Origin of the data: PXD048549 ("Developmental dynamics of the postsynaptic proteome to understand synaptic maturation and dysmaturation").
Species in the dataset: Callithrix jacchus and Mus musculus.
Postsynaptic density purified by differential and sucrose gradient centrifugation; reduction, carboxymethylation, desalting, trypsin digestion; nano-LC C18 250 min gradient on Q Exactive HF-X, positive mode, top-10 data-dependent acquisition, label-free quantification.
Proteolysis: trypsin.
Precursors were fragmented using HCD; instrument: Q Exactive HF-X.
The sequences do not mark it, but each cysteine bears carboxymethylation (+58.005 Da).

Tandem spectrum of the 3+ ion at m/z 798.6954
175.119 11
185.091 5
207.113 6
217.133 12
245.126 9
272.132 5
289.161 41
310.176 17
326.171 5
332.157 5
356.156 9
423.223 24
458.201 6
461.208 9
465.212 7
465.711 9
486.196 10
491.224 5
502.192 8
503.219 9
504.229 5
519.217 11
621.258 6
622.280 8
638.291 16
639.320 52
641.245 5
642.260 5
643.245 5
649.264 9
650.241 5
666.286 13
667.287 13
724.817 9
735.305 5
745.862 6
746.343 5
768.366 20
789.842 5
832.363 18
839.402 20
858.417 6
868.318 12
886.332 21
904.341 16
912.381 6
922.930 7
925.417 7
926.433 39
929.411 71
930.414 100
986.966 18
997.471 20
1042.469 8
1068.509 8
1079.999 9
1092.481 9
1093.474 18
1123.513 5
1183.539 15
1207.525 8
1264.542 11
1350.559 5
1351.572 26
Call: TAACHTSSSPPIDAASAEPYGFR
Estimated probability: 90%
Modified residues: only the fixed ones | Mass error: +2.1 ppm | Bond coverage: 10 of 22 | Protein: Microtubule associated protein 1B (MAP1B, F6RH40) | Observed mass: 2393.064 Da | Order taken from the database: T1-T6, P10-I12, P19-F22
Peak assignments:
175.119 11 y1
185.091 5 none
207.113 6 none
217.133 12 none
245.126 9 none
272.132 5 none
289.161 41 none
310.176 17 none
326.171 5 int(PID)
332.157 5 none
356.156 9 none
423.223 24 int(PPID)
458.201 6 none
461.208 9 none
465.212 7 int(PYGF)
465.711 9 none
486.196 10 none
491.224 5 none
502.192 8 none
503.219 9 none
504.229 5 none
519.217 11 none
621.258 6 none
622.280 8 none
638.291 16 none
639.320 52 y5
641.245 5 none
642.260 5 none
643.245 5 b6
649.264 9 none
650.241 5 none
666.286 13 none
667.287 13 none
724.817 9 none
735.305 5 none
745.862 6 y14^2
746.343 5 none
768.366 20 y6
789.842 5 none
832.363 18 none
839.402 20 y7
858.417 6 none
868.318 12 none
886.332 21 b9-H2O
904.341 16 b9
912.381 6 none
922.930 7 none
925.417 7 none
926.433 39 y8
929.411 71 none
930.414 100 none
986.966 18 none
997.471 20 y9
1042.469 8 none
1068.509 8 y10
1079.999 9 none
1092.481 9 none
1093.474 18 none
1123.513 5 none
1183.539 15 y11
1207.525 8 none
1264.542 11 none
1350.559 5 none
1351.572 26 none